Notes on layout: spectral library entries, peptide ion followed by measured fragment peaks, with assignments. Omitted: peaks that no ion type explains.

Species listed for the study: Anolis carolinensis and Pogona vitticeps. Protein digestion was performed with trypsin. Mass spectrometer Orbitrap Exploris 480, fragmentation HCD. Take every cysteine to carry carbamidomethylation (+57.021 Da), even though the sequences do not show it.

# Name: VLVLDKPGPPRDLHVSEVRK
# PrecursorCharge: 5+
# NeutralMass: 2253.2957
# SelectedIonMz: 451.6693
n	Peak m/z	Abundance [%]	label
1	110.072	21	imm. H
2	129.103	69	y1-H2O
3	185.166	100	a2
4	213.161	36	b2
5	244.131	20	internal DK
6	402.285	11	y3
7	484.289	11	y8++
8	529.631	51	y14+++
9	572.331	21	y15+++
10	610.674	17	y16+++
11	611.005	25	y16+++ iso1
12	618.356	44	y5
13	648.369	39	y17+++
14	717.423	22	y6
15	745.416	23	y13++
16	793.943	88	y14++
Conf.: 99%

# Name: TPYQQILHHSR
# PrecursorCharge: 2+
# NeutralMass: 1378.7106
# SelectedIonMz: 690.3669
n	Peak m/z	Abundance [%]	label
1	110.072	40	imm. H
2	136.076	66	imm. Y
3	171.114	59	a2
4	175.119	42	y1
5	199.110	30	b2
6	262.152	38	y2
7	389.185	27	internal PYQ
8	399.211	74	y3
9	490.231	26	b4
10	501.269	38	y8-NH3++
11	536.269	78	y4
12	591.311	38	y9++
13	618.287	28	b5
14	639.843	79	y10++
15	649.355	100	y5
16	681.852	47	precursor-NH3++
17	762.441	84	y6
18	890.493	86	y7
19	1018.553	72	y8
20	1181.621	73	y9
Conf.: 99%

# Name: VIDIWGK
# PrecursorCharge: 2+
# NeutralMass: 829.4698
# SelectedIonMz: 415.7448
n	Peak m/z	Abundance [%]	label
1	129.103	19	y1-H2O
2	147.113	11	y1
3	159.093	42	imm. W
4	185.166	100	a2
5	186.125	8	y2-H2O
6	204.135	56	y2
7	213.161	14	b2
8	229.119	12	internal ID
9	373.189	9	y3-NH3
10	390.215	70	y3
11	472.221	14	internal DIWG
12	503.303	13	y4
13	618.329	91	y5
14	731.405	37	y6
Conf.: 99%

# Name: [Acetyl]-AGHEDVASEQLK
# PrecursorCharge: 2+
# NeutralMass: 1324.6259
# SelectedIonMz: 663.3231
n	Peak m/z	Abundance [%]	label
1	110.072	80	imm. H
2	129.103	100	y1-H2O
3	147.114	51	y1
4	171.078	66	b2
5	280.140	59	a3
6	308.137	66	b3
7	552.203	47	b5
8	578.287	35	y10++
9	651.276	43	b6
10	654.320	36	precursor-H2O++
11	675.372	37	y6
12	722.315	68	b7
13	774.444	32	y7
14	791.337	29	b8-H2O
15	889.457	73	y8
16	1018.504	82	y9
Conf.: 99%